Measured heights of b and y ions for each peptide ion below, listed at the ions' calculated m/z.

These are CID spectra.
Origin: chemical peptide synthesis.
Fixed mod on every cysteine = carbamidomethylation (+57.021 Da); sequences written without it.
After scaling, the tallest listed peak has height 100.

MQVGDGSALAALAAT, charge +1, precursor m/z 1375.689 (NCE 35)
    1256.630: 100.0% b14
    1185.593: 56.0% b13
    1114.556: 47.0% b12
    1001.472: 23.0% b11
    930.435: 12.0% b10
    859.398: 6.0% b9
    1116.589: 5.0% y13
    746.314: 4.0% b8
    1017.521: 4.0% y12
    845.473: 2.0% y10

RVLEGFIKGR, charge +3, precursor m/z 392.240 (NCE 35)
    339.208: 100.0% y6^2+
    360.235: 77.0% y3
    498.303: 43.0% b4
    473.319: 37.0% y4
    555.325: 37.0% b5
    702.393: 34.0% b6
    232.140: 28.0% y2
    237.163: 17.0% y4^2+
    310.698: 14.0% y5^2+
    369.261: 10.0% b3
    128.592: 8.0% b2^2+
    509.806: 8.0% y9^2+
    815.477: 7.0% b7
    175.119: 5.0% y1
    249.655: 4.0% b4^2+
    677.409: 4.0% y6
    460.272: 3.0% y8^2+
    180.621: 2.0% y3^2+
    500.801: 2.0% b9^2+
    620.388: 2.0% y5
    256.177: 1.0% b2
    278.166: 1.0% b5^2+

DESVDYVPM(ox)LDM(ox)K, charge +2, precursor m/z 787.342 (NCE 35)
    766.347: 100.0% y6
    808.336: 23.0% b7
    1143.506: 22.0% y9
    865.416: 19.0% y7
    1028.479: 10.0% y8
    546.204: 9.0% b5
    709.268: 9.0% b6
    665.307: 5.0% y11^2+
    1165.508: 3.0% b10
    409.175: 2.0% y3
    431.177: 2.0% b4
    522.259: 2.0% y4
    621.791: 2.0% y10^2+
    1052.424: 2.0% b9
    1242.574: 2.0% y10
    294.148: 1.0% y2
    332.109: 1.0% b3
    1280.535: 1.0% b11
    1329.606: 1.0% y11

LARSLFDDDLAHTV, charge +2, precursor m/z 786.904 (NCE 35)
    1217.616: 100.0% b11
    677.841: 86.0% b12^2+
    728.365: 73.0% b13^2+
    1033.495: 47.0% b9
    803.441: 30.0% b7
    918.468: 29.0% b8
    1146.579: 21.0% b10
    655.341: 17.0% y6
    770.368: 14.0% y7
    356.193: 10.0% y3
    540.314: 9.0% y5
    688.414: 7.0% b6
    541.346: 5.0% b5
    1354.675: 4.0% b12
    341.230: 3.0% b3
    427.230: 3.0% y4
    885.395: 3.0% y8
    1032.463: 3.0% y9
    1232.579: 3.0% y11
    428.262: 2.0% b4
    517.251: 2.0% b9^2+
    609.312: 2.0% b11^2+
    694.844: 2.0% y12^2+
    730.362: 2.0% y13^2+
    573.793: 1.0% b10^2+
    1145.547: 1.0% y10